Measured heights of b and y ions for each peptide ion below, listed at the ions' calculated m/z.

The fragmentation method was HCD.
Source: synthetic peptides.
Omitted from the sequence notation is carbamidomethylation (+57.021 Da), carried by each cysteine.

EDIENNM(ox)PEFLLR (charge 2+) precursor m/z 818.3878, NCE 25
175.119 160 y1
245.077 170 b2
288.203 150 y2
358.161 100 b3
401.287 170 y3
518.268 20 y8(2+)
548.355 130 y4
575.290 50 y9(2+)
601.246 40 b5
639.811 60 y10(2+)
677.398 30 y5
696.353 100 y11(2+)
715.289 50 b6
774.451 999 y6
862.325 100 b7
921.486 190 y7
1035.529 170 y8
1149.572 250 y9
1235.489 10 b10
1278.615 140 y10
1348.573 10 b11
1461.657 10 b12

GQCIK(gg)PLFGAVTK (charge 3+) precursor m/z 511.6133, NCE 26
147.113 50 y1
186.087 240 b2
248.160 60 y2
311.682 50 y6(2+)
346.118 230 b3
347.229 20 y3
351.174 80 b5(2+)
399.700 20 b6(2+)
416.750 480 y8(2+)
418.266 30 y4
456.242 30 b7(2+)
459.202 150 b4
475.287 320 y5
529.776 10 b8(2+)
537.819 310 y9(2+)
594.361 90 y10(2+)
622.356 539 y6
674.376 360 y11(2+)
701.340 180 b5
735.440 130 y7
798.393 10 b6
832.493 999 y8
911.477 40 b7
1074.631 50 y9

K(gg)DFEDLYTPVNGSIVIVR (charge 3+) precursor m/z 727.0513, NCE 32
175.119 100 y1
274.187 40 y2
358.172 80 b2
387.271 90 y3
486.340 210 y4
505.241 50 b3
513.232 10 b7(2+)
527.324 360 y10(2+)
563.756 50 b8(2+)
577.848 90 y11(2+)
599.424 130 y5
612.283 10 b9(2+)
634.283 50 b4
686.456 130 y6
743.477 400 y7
747.349 20 b12(2+)
749.310 170 b5
857.520 999 y8
862.394 450 b6
956.589 240 y9
1025.457 180 b7
1053.641 759 y10
1126.505 150 b8
1154.689 60 y11
1322.626 20 b10

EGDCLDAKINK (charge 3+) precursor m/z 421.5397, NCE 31
147.113 360 y1
187.071 70 b2
251.671 90 y4(2+)
261.156 509 y2
287.190 949 y5(2+)
344.703 709 y6(2+)
374.240 759 y3
401.245 599 y7(2+)
481.260 490 y8(2+)
502.335 360 y4
538.774 230 y9(2+)
567.285 100 y10(2+)
573.372 500 y5
688.399 999 y6
801.483 250 y7
961.514 20 y8